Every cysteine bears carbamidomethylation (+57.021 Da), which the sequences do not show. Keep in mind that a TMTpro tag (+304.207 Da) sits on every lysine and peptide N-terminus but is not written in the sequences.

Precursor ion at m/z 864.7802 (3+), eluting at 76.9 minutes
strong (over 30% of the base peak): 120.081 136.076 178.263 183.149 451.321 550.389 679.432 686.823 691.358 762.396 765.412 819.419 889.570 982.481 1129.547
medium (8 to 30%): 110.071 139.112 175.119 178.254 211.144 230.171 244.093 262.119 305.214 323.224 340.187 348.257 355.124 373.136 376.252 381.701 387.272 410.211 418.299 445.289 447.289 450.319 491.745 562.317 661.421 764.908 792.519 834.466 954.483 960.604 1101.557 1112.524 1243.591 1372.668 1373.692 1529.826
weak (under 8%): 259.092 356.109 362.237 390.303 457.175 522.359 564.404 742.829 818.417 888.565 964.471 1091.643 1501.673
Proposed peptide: AAN[+0.9840]EAGYFNEEMAPIEVK
Match probability: 99%
Not ruled out: none
Elemental formula: C103[13C]14H180N22[15N]4O37S | Theoretical neutral mass: 2591.3075 Da | Bond coverage: 16 of 17 | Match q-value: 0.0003 | From protein: 3-ketoacyl-CoA thiolase, mitochondrial (Acaa2, Q8BWT1) | Position in protein: 192-209 | Observed mass: 2591.319 Da | Stretches of unproven order: none
Peak identities: 819.419 b6; 889.570 y5; 451.321 y1; 982.481 b7; 679.432 y3; 136.076 Y immonium; 550.389 y2; 183.149 int PI-CO; 120.081 F immonium; 691.358 b4; 762.396 b5; 1129.547 b8; 954.483 a7; 562.317 b3; 244.093 int NE; 305.214 cleaved tag; 340.187 int PIE; 262.119 int FN; 792.519 y4; 960.604 y6; 211.144 int PI; 661.421 y3-H2O; 445.289 y5++; 348.257 a1; 1101.557 a8; 373.136 int NEE; 376.252 b1; 447.289 b2; 1243.591 b9; 1112.524 b8-NH3; 355.124 int NEE-H2O; 964.471 b7-H2O; 1091.643 y7; 259.092 int EE; 1501.673 b11

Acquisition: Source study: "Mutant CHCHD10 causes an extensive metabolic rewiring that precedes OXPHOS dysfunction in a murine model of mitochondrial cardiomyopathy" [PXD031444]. Sample source (organism): Mus musculus. Sample details: material: heart. Digestion enzyme: trypsin. Instrument and fragmentation method: Orbitrap Fusion Lumos, HCD.